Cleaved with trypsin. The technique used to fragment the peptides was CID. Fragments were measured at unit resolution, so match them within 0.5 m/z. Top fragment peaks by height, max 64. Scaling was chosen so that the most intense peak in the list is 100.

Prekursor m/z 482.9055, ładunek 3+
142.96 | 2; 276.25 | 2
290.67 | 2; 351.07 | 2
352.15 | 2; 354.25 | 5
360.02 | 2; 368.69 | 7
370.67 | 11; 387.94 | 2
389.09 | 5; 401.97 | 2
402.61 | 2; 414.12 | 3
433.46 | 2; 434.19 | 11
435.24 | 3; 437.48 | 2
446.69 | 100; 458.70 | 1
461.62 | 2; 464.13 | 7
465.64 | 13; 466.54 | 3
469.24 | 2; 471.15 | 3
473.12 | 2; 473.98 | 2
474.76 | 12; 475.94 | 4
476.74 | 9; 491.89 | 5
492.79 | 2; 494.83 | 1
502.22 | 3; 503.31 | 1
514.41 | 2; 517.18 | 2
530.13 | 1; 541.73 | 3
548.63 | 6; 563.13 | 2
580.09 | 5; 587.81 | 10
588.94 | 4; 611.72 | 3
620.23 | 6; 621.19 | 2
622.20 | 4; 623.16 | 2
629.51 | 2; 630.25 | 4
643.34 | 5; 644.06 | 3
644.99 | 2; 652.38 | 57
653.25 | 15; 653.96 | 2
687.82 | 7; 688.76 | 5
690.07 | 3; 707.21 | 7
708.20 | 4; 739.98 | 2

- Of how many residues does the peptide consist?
  The peptide is 13 residues long.

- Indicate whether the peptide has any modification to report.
  Yes. To report: carbamidomethylation on C6.

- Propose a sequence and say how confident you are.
  - HVEDVC[Carbamidomethyl]SGVIFGK - 0.99

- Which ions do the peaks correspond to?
    351.07 y_3
  354.25 y_7^2
  370.67 b_6^2
  434.19 y_8^2
  464.13 y_4
  474.76 y_9-H2O^2
  476.74 p-H2O^3
  548.63 b_10^2
  580.09 b_5
  620.23 y_6
  621.19 y_6 isotope
  622.20 b_11^2
  707.21 y_7
  708.20 y_7 isotope

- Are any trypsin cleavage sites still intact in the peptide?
  Missed sites: 0.

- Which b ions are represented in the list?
  b5, b6, b10 and b11.